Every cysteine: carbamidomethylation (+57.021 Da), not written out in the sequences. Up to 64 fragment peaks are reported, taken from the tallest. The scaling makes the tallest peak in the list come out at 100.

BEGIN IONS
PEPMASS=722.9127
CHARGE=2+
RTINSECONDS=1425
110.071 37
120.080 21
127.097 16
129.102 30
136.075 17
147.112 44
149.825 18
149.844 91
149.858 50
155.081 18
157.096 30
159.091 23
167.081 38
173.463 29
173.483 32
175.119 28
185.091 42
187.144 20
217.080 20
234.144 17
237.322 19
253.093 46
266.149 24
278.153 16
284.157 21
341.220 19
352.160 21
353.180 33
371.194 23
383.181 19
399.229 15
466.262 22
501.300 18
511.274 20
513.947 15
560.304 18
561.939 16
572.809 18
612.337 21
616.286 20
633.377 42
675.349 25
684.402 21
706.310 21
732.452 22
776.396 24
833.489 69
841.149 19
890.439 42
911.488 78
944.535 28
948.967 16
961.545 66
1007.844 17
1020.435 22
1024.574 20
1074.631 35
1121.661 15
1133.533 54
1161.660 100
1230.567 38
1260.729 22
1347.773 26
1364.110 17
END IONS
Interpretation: PSVSLQTVK[GG]LMK - 99%
Molecular formula: C63H113N17O19S | Calculated monoisotopic mass: 1443.8119 Da | Mass error: -0.8 ppm | Matched intensity: 40% | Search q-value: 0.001 | Source protein: Betaine--homocysteine S-methyltransferase 1 (Bhmt, O35490) | Protein positions: 221-232 | Species: Mus musculus | Precursor neutral mass: 1443.811 Da | Specificity: one end was not made by the enzyme | Order taken from the database: K9-L10
Labelled peaks: 1161.66 -> y9 | 833.49 -> y6 | 961.55 -> y7 | 147.11 -> y1 | 185.09 -> b2 | 633.38 -> y4 | 167.08 -> b2-H2O | 1074.63 -> y8 | 353.18 -> b4-H2O | 129.10 -> y1-H2O | 157.10 -> a2 | 944.54 -> y7-NH3 | 1347.77 -> y11 | 266.15 -> b3-H2O | 371.19 -> b4 | 1260.73 -> y10 | 732.45 -> y5 | 466.26 -> b5-H2O | 612.34 -> b6 | 284.16 -> b3 | 278.15 -> y2

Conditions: The sample under study is from Mus musculus. The sample: material: liver tissue; health: normal tissue. The protease here was trypsin. Data were collected with HCD fragmentation on Orbitrap Fusion.